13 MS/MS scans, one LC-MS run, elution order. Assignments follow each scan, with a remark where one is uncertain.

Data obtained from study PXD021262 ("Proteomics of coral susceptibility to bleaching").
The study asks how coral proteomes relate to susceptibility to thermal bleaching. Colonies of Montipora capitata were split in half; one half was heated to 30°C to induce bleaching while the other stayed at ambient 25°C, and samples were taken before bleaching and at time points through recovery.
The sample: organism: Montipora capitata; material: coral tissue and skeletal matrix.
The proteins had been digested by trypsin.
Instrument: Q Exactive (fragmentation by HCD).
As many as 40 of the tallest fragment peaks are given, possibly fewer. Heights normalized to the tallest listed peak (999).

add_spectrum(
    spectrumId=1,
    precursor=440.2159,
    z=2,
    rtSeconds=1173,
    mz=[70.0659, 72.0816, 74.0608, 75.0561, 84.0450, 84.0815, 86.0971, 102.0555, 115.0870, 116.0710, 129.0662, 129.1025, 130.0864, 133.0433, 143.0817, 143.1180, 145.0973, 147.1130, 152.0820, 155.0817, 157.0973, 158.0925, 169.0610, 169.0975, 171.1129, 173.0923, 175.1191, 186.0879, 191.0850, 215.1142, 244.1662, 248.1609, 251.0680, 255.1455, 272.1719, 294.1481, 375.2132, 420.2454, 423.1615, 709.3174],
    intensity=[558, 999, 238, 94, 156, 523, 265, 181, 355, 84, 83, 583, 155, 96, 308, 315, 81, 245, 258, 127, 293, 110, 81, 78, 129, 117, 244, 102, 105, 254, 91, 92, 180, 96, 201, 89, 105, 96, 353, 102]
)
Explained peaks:
  147.1130 y_1 +K
  248.1609 y_2 +T
  420.2454 y_4 +TA
  709.3174 y_6 +C(cam)E
  171.1129 b_2 +VA
  129.1025 y_1-H2O
  130.0864 y_1-NH3
  143.1180 a_2
  72.0816 immonium V
  74.0608 immonium T
  84.0450 immonium E-H2O
  84.0815 immonium K-NH3
  102.0555 immonium E
  133.0433 immonium C(cam)
Candidates:
1. VAC(cam)ETATK: favoured, 75%
2. another sequence or form: outside chance, 25%

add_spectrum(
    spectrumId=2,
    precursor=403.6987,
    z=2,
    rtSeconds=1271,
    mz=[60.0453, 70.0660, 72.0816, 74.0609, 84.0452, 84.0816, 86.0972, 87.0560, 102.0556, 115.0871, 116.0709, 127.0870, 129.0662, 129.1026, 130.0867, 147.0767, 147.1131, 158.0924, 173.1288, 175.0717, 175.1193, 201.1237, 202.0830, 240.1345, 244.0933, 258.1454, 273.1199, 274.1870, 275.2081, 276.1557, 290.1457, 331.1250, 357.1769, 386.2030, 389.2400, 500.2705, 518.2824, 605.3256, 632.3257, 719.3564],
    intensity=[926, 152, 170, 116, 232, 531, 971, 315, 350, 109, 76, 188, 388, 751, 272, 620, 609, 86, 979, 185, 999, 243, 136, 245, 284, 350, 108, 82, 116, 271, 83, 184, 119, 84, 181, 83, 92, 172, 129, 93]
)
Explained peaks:
  147.1131 y_1 +K
  276.1557 y_2 +E
  389.2400 y_3 +L
  518.2824 y_4 +E
  632.3257 y_5 +N
  719.3564 y_6 +S
  175.0717 b_2 +SS
  129.1026 y_1-H2O
  130.0867 y_1-NH3
  258.1454 y_2-H2O
  500.2705 y_4-H2O
  60.0453 a_1
  147.0767 a_2
  331.1250 int SNE
  357.1769 int NEL
  84.0452 immonium E-H2O
  84.0816 immonium K-NH3
  86.0972 immonium L/I
  87.0560 immonium N
  102.0556 immonium E
Candidates:
1. SSNELEK: probable, 95%
Precursor mass error: +1.3 ppm

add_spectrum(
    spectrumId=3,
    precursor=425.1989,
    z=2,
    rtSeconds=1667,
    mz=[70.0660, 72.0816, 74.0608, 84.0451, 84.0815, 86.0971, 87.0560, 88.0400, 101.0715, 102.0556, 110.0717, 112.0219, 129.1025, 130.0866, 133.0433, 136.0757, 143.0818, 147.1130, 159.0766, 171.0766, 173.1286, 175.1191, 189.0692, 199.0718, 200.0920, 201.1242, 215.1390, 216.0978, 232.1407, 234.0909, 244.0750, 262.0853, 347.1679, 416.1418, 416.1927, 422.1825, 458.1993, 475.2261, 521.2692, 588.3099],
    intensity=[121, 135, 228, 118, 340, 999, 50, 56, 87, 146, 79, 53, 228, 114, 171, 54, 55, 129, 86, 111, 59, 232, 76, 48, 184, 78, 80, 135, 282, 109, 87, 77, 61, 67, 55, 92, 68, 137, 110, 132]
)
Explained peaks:
  175.1191 y_1 +R
  232.1407 y_2 +G
  347.1679 y_3 +D
  475.2261 y_4 +Q
  588.3099 y_5 +L
  262.0853 b_2 +C(cam)T
  458.1993 y_4-NH3
  244.0750 b_2-H2O
  133.0433 a_1
  234.0909 a_2
  416.1927 p-H2O^2+
  215.1390 int TL
  74.0608 immonium T
  84.0451 immonium Q-NH3
  86.0971 immonium L/I
  88.0400 immonium D
  101.0715 immonium Q
Candidates:
1. C(cam)TLQDGR: probable, 90%
Precursor mass error: +2.6 ppm

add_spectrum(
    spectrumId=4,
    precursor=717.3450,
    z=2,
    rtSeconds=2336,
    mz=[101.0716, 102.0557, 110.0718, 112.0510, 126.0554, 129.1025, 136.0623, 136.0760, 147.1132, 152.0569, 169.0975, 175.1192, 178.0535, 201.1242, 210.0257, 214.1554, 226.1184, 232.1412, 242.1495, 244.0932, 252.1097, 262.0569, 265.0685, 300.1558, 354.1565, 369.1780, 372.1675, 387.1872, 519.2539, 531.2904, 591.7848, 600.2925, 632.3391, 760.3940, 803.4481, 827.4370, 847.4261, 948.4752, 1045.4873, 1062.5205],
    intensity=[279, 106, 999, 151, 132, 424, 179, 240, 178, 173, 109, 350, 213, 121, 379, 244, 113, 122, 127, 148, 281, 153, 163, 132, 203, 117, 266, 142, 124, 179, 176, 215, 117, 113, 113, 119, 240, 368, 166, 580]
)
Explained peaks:
  175.1192 y_1 +R
  519.2539 y_4 +NTE
  632.3391 y_5 +I
  760.3940 y_6 +Q
  847.4261 y_7 +S
  948.4752 y_8 +T
  1062.5205 y_9 +N
  600.2925 y_10^2+ +H
  372.1675 b_3 +AYH
  1045.4873 y_9-NH3
  591.7848 y_10-NH3^2+
  354.1565 b_3-H2O
  214.1554 int QI-CO
  242.1495 int QI
  252.1097 int HN
  101.0716 immonium Q
  102.0557 immonium E
  110.0718 immonium H
  136.0760 immonium Y
Candidates:
1. AYHNTSQINTER: secure, 99%
Precursor mass error: +4.1 ppm

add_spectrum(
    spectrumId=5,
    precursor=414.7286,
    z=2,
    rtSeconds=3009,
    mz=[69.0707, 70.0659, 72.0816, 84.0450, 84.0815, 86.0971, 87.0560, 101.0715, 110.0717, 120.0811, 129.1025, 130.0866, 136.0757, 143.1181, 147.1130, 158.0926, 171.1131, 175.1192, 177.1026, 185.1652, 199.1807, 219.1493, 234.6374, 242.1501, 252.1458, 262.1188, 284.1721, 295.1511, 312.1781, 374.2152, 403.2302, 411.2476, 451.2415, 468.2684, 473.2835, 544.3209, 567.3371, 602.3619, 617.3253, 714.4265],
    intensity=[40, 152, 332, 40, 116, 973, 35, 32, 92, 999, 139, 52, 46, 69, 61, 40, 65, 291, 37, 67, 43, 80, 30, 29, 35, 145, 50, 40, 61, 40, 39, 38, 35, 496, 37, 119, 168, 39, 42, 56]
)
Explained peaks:
  175.1192 y_1 +R
  312.1781 y_2 +H
  411.2476 y_3 +V
  468.2684 y_4 +G
  234.6374 y_4^2+
  567.3371 y_5 +V
  284.1721 y_5^2+
  262.1188 b_3 +GGF
  158.0926 y_1-NH3
  295.1511 y_2-NH3
  451.2415 y_4-NH3
  87.0560 a_2
  72.0816 immonium V
  110.0717 immonium H
  120.0811 immonium F
Candidates:
1. GGFVGVHR: probable, 85%
2. another sequence or form: outside chance, 15%
Precursor mass error: +2.9 ppm

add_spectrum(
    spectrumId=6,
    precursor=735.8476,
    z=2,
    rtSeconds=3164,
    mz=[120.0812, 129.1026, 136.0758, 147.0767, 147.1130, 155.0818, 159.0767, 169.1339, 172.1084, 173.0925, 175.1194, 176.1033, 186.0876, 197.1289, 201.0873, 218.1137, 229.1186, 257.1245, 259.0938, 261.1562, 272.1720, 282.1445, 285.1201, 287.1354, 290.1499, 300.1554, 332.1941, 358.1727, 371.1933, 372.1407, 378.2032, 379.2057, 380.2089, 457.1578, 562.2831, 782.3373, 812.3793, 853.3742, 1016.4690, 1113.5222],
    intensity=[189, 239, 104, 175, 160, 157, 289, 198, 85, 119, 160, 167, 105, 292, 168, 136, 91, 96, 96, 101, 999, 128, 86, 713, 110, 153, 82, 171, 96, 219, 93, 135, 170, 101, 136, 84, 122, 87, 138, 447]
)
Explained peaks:
  147.1130 y_1 +K
  261.1562 y_2 +N
  332.1941 y_3 +A
  562.2831 y_5 +TE
  812.3793 y_7 +SY
  1016.4690 y_9 +GF
  1113.5222 y_10 +P
  159.0767 b_2 +TG
  287.1354 b_3 +Q
  358.1727 b_4 +A
  129.1026 y_1-H2O
  257.1245 int GQA
  120.0812 immonium F
  136.0758 immonium Y
Candidates:
1. TGQAPGFSYTEANK: probable, 95%
Precursor mass error: +1.3 ppm

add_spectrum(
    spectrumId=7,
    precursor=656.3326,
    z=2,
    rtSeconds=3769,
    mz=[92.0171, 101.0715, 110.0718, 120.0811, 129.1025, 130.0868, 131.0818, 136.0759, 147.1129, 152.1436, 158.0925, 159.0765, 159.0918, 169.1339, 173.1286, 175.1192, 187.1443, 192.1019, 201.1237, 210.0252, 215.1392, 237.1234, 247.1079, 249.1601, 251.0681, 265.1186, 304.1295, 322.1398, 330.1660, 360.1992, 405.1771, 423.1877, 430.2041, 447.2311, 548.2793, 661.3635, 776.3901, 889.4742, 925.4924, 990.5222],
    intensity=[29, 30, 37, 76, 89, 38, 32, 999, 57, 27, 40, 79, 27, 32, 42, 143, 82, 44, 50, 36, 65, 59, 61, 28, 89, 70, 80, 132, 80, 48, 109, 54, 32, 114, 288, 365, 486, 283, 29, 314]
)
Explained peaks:
  175.1192 y_1 +R
  360.1992 y_3 +GQ
  447.2311 y_4 +S
  548.2793 y_5 +T
  661.3635 y_6 +I
  776.3901 y_7 +D
  889.4742 y_8 +L
  990.5222 y_9 +T
  159.0765 b_2 +TG
  322.1398 b_3 +Y
  423.1877 b_4 +T
  158.0925 y_1-NH3
  430.2041 y_4-NH3
  304.1295 b_3-H2O
  405.1771 b_4-H2O
  131.0818 a_2
  187.1443 int TL-CO
  215.1392 int TL
  237.1234 int YT-CO
  247.1079 int YT-H2O
  265.1186 int YT
  330.1660 int TLD
  101.0715 immonium Q
  136.0759 immonium Y
Candidates:
1. TGYTLDITSGQR: secure, 99%
Precursor mass error: +3.0 ppm

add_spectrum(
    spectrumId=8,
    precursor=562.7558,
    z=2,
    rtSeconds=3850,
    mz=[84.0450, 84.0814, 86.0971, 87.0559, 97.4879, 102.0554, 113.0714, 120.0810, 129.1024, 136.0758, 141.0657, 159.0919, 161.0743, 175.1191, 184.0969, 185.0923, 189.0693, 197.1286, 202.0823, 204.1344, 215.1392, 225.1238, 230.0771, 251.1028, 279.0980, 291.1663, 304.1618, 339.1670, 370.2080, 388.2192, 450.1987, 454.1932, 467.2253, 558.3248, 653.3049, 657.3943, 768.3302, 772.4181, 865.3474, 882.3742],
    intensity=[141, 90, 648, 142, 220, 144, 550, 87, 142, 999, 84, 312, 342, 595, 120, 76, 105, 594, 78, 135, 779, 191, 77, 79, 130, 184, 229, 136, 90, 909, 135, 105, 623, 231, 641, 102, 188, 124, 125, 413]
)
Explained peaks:
  175.1191 y_1 +R
  304.1618 y_2 +E
  467.2253 y_3 +Y
  653.3049 y_4 +W
  768.3302 y_5 +D
  882.3742 y_6 +N
  450.1987 y_3-NH3
  865.3474 y_6-NH3
  225.1238 b_2-H2O
  339.1670 b_3-H2O
  454.1932 b_4-H2O
  102.0554 a_1
  215.1392 a_2
  202.0823 int ND-CO
  230.0771 int ND
  84.0450 immonium E-H2O
  86.0971 immonium L/I
  87.0559 immonium N
  136.0758 immonium Y
  159.0919 immonium W
Candidates:
1. ELNDWYER: secure, 98%
Precursor mass error: +3.2 ppm

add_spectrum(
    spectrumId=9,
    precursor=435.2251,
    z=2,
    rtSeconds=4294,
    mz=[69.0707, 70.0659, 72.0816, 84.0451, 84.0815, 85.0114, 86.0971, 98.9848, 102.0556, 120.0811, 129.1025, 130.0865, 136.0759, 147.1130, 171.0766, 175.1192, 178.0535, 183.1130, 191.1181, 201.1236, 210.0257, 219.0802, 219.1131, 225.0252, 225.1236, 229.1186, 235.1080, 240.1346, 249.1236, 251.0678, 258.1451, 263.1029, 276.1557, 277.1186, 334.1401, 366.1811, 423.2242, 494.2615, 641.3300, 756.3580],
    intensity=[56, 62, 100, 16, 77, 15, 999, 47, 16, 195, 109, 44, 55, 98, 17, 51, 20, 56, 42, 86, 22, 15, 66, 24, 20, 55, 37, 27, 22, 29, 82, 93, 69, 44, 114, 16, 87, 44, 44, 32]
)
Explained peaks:
  147.1130 y_1 +K
  276.1557 y_2 +E
  423.2242 y_3 +F
  494.2615 y_4 +A
  641.3300 y_5 +F
  756.3580 y_6 +D
  229.1186 b_2 +ID
  129.1025 y_1-H2O
  130.0865 y_1-NH3
  258.1451 y_2-H2O
  201.1236 a_2
  191.1181 int FA-CO
  219.1131 int FA
  235.1080 int DF-CO
  249.1236 int FE-CO
  263.1029 int DF
  277.1186 int FE
  334.1401 int DFA
  366.1811 int FAF
  84.0451 immonium E-H2O
  84.0815 immonium K-NH3
  86.0971 immonium L/I
  102.0556 immonium E
  120.0811 immonium F
Candidates:
1. IDFAFEK: probable, 95%
Precursor mass error: +3.0 ppm

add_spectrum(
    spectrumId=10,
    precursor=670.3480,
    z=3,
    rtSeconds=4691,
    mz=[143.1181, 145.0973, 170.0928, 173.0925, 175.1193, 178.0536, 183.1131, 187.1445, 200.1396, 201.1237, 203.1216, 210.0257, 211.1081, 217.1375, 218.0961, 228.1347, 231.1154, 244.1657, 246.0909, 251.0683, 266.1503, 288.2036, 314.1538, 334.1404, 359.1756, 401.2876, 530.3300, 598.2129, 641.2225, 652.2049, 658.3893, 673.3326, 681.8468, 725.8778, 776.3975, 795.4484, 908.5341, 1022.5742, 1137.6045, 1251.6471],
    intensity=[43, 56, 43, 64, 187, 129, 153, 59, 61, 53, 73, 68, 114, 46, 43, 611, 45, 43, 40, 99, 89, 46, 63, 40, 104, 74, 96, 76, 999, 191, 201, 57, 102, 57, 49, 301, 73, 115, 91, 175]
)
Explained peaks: none
Candidates: none found

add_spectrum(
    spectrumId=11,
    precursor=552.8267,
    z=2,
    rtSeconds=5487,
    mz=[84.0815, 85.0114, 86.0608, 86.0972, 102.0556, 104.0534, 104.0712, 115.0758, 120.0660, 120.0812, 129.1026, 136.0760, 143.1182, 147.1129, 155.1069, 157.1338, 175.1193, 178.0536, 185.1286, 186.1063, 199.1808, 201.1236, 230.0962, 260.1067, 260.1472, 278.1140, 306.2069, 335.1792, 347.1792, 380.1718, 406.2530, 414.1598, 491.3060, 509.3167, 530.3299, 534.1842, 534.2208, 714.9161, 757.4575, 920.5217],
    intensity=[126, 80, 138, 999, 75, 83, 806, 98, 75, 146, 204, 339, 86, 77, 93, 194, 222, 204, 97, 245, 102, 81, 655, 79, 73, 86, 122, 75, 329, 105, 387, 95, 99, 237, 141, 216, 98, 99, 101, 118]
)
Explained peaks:
  175.1193 y_1 +R
  530.3299 y_4 +LLE
  757.4575 y_6 +NI
  920.5217 y_7 +Y
  185.1286 b_2 +AL
  157.1338 a_2
  86.0972 immonium L/I
  102.0556 immonium E
  136.0760 immonium Y
Candidates:
1. ALYNILLER: favoured, 70%
2. another sequence or form: outside chance, 30%

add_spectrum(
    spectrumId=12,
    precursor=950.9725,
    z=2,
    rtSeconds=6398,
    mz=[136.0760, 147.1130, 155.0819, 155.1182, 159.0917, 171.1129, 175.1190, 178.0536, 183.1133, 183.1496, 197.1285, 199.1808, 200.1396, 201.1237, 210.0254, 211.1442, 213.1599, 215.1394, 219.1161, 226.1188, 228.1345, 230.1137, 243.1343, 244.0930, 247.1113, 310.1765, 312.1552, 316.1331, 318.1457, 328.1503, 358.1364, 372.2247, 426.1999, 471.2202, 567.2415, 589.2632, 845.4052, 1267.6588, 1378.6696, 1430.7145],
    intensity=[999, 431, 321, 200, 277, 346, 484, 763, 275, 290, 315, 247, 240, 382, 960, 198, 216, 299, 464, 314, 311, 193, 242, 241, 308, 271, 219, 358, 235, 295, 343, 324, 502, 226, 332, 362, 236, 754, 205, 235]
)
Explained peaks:
  147.1130 y_1 +K
  310.1765 y_2 +Y
  1267.6588 y_10
  1430.7145 y_11 +Y
  244.0930 b_3 +GGE
  358.1364 b_4 +N
  471.2202 b_5 +I
  328.1503 int PTE
  136.0760 immonium Y
Candidates:
1. GGENIYPTEIEQFLYK: probable, 85%
2. another sequence or form: outside chance, 15%
Precursor mass error: +2.6 ppm

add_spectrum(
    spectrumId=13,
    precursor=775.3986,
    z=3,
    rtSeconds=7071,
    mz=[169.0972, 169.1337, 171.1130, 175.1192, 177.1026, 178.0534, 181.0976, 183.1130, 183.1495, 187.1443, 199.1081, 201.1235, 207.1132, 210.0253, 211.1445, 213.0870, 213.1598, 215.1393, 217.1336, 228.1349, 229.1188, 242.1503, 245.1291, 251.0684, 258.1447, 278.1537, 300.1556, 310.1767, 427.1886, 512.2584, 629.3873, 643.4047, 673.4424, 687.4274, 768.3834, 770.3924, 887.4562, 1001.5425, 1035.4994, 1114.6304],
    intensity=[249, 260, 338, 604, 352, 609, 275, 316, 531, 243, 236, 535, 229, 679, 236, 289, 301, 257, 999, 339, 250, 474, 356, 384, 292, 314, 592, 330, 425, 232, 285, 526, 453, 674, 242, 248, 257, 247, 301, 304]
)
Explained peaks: none
Candidates: unassigned